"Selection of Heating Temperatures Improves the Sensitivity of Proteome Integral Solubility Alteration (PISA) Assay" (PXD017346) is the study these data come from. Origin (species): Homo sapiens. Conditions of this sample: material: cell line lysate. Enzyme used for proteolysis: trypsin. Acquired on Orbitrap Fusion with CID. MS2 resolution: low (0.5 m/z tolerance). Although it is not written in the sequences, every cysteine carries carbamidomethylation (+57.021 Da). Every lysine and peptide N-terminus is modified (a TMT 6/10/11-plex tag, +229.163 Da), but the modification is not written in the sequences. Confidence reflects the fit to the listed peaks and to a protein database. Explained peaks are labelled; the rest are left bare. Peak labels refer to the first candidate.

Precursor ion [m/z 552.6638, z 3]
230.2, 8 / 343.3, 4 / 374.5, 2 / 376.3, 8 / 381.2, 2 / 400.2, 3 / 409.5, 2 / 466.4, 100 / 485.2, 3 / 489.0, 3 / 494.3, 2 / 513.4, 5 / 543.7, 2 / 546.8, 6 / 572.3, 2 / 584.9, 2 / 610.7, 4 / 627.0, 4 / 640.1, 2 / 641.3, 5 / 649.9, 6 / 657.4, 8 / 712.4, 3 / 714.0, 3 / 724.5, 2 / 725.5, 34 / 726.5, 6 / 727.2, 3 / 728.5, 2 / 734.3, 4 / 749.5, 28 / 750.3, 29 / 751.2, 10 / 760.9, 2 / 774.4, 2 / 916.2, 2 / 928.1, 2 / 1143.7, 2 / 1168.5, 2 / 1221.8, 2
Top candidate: no reliable match
Neutral mass: 1654.970 Da